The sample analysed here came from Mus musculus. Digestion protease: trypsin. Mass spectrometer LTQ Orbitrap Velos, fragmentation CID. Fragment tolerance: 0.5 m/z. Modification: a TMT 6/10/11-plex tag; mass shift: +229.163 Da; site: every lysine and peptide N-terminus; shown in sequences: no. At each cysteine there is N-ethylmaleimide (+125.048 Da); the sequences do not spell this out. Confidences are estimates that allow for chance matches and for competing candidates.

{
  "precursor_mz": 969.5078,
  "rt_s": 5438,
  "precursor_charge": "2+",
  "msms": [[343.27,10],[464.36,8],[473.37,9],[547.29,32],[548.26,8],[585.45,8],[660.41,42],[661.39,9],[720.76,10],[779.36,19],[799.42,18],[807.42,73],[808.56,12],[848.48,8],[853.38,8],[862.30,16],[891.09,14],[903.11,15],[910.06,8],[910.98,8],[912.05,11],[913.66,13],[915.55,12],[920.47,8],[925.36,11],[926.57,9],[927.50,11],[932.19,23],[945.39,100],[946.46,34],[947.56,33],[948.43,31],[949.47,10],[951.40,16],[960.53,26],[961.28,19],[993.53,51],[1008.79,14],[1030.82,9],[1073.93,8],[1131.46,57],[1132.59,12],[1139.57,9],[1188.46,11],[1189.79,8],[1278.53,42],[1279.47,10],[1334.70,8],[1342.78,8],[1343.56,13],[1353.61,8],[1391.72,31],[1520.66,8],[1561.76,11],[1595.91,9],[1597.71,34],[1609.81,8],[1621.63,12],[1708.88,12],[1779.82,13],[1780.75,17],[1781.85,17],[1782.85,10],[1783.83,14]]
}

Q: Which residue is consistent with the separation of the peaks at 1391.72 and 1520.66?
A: The spacing of 128.94 matches glutamate (E), whose residue mass is 129.04.

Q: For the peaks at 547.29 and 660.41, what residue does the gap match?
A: Observed difference: 113.12. Matching residue: leucine or isoleucine (L/I). Residue mass: 113.08.

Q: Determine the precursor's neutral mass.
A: Using (m/z − 1.00728) × 2, the mass is 1937.001 Da.

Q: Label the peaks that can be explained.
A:
y9: 945.39
b5: 807.42
y10: 1131.46
b6: 993.53
y11: 1278.53
b4: 660.41
y9 isotope: 946.46
b3: 547.29
y12: 1391.72
parent-H2O++: 960.53
a5: 779.36
b5 isotope: 808.56
y10 isotope: 1132.59
b12-H2O: 1561.76
y9-H2O: 927.50
y11 isotope: 1279.47
b4 isotope: 661.39
y9++: 473.37
y8: 848.48
y9-H2O++: 464.36
y13: 1520.66
b3 isotope: 548.26

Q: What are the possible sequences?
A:
  STELFWPSMASLPSR, probability 0.99